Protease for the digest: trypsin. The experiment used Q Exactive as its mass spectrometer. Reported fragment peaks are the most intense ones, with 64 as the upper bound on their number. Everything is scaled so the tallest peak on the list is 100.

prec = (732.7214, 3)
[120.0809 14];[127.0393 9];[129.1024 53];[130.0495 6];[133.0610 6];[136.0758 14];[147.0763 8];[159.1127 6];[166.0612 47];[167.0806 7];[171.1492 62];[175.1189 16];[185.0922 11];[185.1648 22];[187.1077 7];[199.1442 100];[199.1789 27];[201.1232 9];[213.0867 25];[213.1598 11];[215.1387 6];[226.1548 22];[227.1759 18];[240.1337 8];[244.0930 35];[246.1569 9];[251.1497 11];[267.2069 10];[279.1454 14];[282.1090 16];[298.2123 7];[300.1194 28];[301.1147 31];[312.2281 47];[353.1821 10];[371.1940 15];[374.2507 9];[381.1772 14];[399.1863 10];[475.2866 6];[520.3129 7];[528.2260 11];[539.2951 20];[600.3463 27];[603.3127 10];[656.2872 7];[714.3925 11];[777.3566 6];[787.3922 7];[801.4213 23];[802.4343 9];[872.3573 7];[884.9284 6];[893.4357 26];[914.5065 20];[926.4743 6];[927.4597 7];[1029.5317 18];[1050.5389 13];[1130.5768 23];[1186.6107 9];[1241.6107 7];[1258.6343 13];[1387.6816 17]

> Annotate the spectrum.
- 175.1189: y(1)
- 246.1569: y(2)
- 374.2507: y(3)
- 600.3463: y(5)
- 714.3925: y(6)
- 801.4213: y(7)
- 914.5065: y(8)
- 1029.5317: y(9)
- 1130.5768: y(10)
- 1258.6343: y(11)
- 1387.6816: y(12)
- 787.3922: y(14)(2+)
- 893.4357: y(16)(2+)
- 199.1442: b(2)
- 312.2281: b(3)
- 1241.6107: y(11)-17
- 884.9284: y(16)-17(2+)
- 171.1492: a(2)
- 159.1127: internal-SV-28
- 185.0922: internal-PD-28
- 185.1648: internal-VI-28
- 187.1077: internal-SV
- 201.1232: internal-LS
- 213.0867: internal-PD
- 213.1598: internal-VI
- 282.1090: internal-PDS-18
- 300.1194: internal-PDS
- 399.1863: internal-VPDS
- 528.2260: internal-PDSVE
- 656.2872: internal-PDSVEQ

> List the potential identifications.
#1 VVIVPDSVEQTDLSNPEKAR [near certain, 99%]

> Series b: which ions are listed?
b2 and b3.